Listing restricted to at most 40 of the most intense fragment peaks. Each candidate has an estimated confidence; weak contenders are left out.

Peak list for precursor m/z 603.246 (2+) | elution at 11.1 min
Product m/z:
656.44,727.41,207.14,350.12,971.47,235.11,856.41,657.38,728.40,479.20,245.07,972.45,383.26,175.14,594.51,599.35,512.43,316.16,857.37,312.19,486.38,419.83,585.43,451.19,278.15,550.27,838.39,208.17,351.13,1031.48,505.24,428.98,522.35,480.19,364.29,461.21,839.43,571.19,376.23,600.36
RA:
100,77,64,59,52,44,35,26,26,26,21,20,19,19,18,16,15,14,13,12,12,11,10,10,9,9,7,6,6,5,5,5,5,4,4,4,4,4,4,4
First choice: M[Dioxidation]ADEAGSEAHR
Assignment confidence: good
Modifications: dioxidation on M1
Formula: C45H72N16O21S
Calculated monoisotopic mass: 1204.4779 Da
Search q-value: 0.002
Precursor neutral mass: 1204.477 Da
Interpreted peaks: y1 at 175.14 | a2 at 207.14 | b2 at 235.11 | y2 at 312.19 | b3 at 350.12 | b3 M+1 at 351.13 | y7^2+ at 364.29 | y3 at 383.26 | y8-H2O^2+ at 419.83 | y8^2+ at 428.98 | a4 at 451.19 | b4-H2O at 461.21 | b4 at 479.20 | b4 M+1 at 480.19 | y9^2+ at 486.38 | y4 at 512.43 | b5 at 550.27 | parent-H2O^2+ at 594.51 | y5 at 599.35 | y5 M+1 at 600.36 | y6 at 656.44 | y6 M+1 at 657.38 | y7 at 727.41 | y7 M+1 at 728.40 | y8-H2O at 838.39 | y8 at 856.41 | y8 M+1 at 857.37 | y9 at 971.47 | y9 M+1 at 972.45 | b10 at 1031.48

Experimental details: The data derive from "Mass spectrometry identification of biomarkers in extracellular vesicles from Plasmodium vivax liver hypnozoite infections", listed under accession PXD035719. Plasma-derived extracellular vesicles from P. vivax-infected liver-chimeric FRG huHep mice were profiled by proteomics. Mice were uninfected, infected by mosquito bite or intravenous sporozoites, and some were treated with MMV048, tafenoquine or DMSO to enrich latent hypnozoites. The aim is to find parasite proteins in EVs as hypnozoite biomarkers. Sample conditions: material: plasma extracellular vesicles. Proteolytic enzyme: trypsin. Run on Orbitrap Fusion Lumos, fragmented with HCD. Low-resolution MS/MS; allow 0.5 m/z on fragment masses.